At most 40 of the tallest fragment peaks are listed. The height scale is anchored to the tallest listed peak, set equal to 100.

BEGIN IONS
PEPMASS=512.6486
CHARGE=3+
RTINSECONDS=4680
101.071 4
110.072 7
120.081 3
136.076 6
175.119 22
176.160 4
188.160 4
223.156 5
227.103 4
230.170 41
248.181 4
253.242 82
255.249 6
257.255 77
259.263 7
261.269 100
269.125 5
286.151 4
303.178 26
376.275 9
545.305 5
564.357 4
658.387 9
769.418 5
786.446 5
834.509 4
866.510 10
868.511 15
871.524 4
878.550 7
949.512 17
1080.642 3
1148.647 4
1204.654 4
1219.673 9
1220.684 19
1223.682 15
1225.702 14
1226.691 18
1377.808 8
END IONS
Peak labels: 175.119 -> y1 +R | 303.178 -> y2 +Q | 545.305 -> y4 +IE | 658.387 -> y5 +L | 786.446 -> y6 +Q | 949.512 -> y7 +Y | 878.550 -> b3 +[TMT6plex]-K[TMT6plex]YQ | 286.151 -> y2-NH3 | 769.418 -> y6-NH3 | 101.071 -> imm(Q) | 136.076 -> imm(Y) | 230.170 -> whole tag
Likeliest peptide: [TMT6plex]-K[TMT6plex]YQLIEQR
Probability: 99%
Other candidates: nothing close
Chemical formula: C64[13C]8H120N16[15N]2O18 | Monoisotopic mass: 1534.9237 Da | Intensity explained: 25% | Backbone bonds with an ion: 6 of 7 | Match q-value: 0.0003 | Precursor neutral mass: 1534.924 Da | Order not shown by the fragments: I5-E6

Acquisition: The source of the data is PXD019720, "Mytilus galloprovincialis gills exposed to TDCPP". Origin (species): Mytilus galloprovincialis. Experimental condition: run type: fraction series; material: gills; mixed conditions: control, solvent control (acetone) and TDCPP 10 µg/L at 7 and 28 days; extract: high pH reversed-phase peptide fraction; fraction: fraction 6. The digestion used trypsin. Analysis was carried out on LTQ Orbitrap Elite.